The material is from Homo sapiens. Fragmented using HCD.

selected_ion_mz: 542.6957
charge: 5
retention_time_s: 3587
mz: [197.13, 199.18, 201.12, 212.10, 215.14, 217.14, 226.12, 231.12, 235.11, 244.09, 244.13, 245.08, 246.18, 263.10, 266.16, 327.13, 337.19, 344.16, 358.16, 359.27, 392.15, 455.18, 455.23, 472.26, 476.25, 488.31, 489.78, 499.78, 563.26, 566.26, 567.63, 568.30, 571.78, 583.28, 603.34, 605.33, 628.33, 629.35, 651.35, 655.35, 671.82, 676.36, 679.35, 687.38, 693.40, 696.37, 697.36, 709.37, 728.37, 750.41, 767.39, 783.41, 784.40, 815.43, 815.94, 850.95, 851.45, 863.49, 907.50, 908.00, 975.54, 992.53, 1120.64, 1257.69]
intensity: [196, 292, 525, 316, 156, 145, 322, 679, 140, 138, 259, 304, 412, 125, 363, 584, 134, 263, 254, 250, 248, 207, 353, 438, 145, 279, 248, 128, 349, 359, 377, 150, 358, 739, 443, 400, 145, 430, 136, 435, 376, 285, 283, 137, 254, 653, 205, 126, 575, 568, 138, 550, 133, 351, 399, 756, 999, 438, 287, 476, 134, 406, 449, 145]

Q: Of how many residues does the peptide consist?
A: A total of 23 residues.

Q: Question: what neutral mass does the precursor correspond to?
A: The neutral mass is 2708.442 Da, from (m/z − 1.00728) × 5.

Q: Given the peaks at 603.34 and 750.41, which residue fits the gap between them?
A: Observed 147.07, residue mass 147.07, matched to phenylalanine (F).

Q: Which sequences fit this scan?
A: SLKPNDQILAEDKHKELFDELVK 99%

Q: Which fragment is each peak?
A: {"y14^2 13C": 851.45, "y14^2": 850.95, "internal PND": 327.13, "y6": 750.41, "b7": 783.41, "b2": 201.12, "y15^2 13C": 908.00, "y9": 1120.64, "y5": 603.34, "y7": 863.49, "b6": 655.35, "y10^2": 629.35, "y2": 246.18, "y8": 992.53, "b11^2": 605.33, "y13^2 13C": 815.94, "y14^3": 567.63, "internal KPND": 455.23, "y13^2": 815.43, "y15^2": 907.50, "y4": 488.31, "y11^2": 693.40, "internal DEL": 358.16, "y3": 359.27, "internal FDE": 392.15, "y10": 1257.69, "b20^3": 784.40}

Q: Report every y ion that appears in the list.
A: y2, y3, y4, y5, y6, y7, y8, y9, y10, y11, y13, y14 and y15.